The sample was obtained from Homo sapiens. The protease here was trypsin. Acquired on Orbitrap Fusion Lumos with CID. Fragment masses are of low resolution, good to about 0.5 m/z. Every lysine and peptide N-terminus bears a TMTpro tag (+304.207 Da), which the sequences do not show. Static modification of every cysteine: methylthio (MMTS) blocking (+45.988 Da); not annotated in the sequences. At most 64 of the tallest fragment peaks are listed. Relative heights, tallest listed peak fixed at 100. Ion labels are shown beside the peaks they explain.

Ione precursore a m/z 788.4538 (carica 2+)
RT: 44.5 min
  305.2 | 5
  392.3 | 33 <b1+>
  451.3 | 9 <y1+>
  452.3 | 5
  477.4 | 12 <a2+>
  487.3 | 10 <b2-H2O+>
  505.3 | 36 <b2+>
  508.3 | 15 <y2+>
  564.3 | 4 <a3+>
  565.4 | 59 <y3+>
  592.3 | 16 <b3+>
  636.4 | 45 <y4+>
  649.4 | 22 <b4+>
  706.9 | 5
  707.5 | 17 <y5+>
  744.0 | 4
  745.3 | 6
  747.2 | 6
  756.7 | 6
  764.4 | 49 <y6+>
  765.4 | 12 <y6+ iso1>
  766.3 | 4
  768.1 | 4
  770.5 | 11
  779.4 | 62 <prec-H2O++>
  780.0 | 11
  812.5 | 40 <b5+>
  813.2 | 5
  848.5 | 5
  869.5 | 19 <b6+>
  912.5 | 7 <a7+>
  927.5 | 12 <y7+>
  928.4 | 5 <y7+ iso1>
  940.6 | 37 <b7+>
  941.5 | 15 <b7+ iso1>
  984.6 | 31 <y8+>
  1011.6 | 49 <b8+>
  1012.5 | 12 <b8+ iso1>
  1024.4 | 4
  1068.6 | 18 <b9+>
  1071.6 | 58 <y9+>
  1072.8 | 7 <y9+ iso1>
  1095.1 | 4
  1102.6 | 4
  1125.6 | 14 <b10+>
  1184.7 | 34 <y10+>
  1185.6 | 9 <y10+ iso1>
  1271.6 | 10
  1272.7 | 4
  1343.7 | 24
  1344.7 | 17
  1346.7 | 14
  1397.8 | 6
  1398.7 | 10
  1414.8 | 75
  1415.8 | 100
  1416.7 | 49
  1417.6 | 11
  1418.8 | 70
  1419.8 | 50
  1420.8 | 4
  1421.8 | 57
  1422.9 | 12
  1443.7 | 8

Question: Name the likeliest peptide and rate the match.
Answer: SISGYGAAGGK 99%